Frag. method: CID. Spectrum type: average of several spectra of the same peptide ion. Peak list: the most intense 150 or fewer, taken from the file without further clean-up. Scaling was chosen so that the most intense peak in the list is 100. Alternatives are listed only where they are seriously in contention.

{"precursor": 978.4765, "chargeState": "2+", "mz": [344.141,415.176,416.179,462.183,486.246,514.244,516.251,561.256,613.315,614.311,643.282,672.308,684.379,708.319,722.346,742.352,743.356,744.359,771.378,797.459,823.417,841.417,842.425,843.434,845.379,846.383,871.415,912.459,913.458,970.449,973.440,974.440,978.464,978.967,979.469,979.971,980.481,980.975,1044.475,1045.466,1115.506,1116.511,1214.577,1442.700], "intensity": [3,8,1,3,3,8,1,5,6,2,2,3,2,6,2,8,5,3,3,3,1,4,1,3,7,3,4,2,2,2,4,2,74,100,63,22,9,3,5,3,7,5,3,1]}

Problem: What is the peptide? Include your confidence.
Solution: DVEAVVEVAAQHFVGDDR (confidence 99%)

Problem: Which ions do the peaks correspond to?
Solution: 344.141 b3, 415.176 b4, 416.179 b4+i, 462.183 y4, 486.246 a5, 514.244 b5, 561.256 y5, 613.315 b6, 614.311 b6+i, 672.308 y12²⁺, 708.319 y6, 742.352 b7, 743.356 b7+i, 744.359 b7+2i, 771.378 y14²⁺, 823.417 b8-H2O, 841.417 b8, 842.425 b8+i, 845.379 y7, 846.383 y7+i, 871.415 y16²⁺, 912.459 b9, 913.458 b9+i, 973.440 y8, 974.440 y8+i, 978.464 p²⁺, 978.967 p²⁺+i, 979.469 p²⁺+2i, 979.971 p²⁺+3i, 1044.475 y9, 1045.466 y9+i, 1115.506 y10, 1116.511 y10+i, 1214.577 y11, 1442.700 y13

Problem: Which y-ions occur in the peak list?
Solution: y4, y5, y6, y7, y8, y9, y10, y11, y12, y13, y14 and y16.

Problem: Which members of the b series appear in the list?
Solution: b3, b4, b5, b6, b7, b8 and b9.

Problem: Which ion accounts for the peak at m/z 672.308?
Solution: Peak m/z 672.308 -> y12²⁺: the last 12 residues (EVAAQHFVGDDR), charge 2+.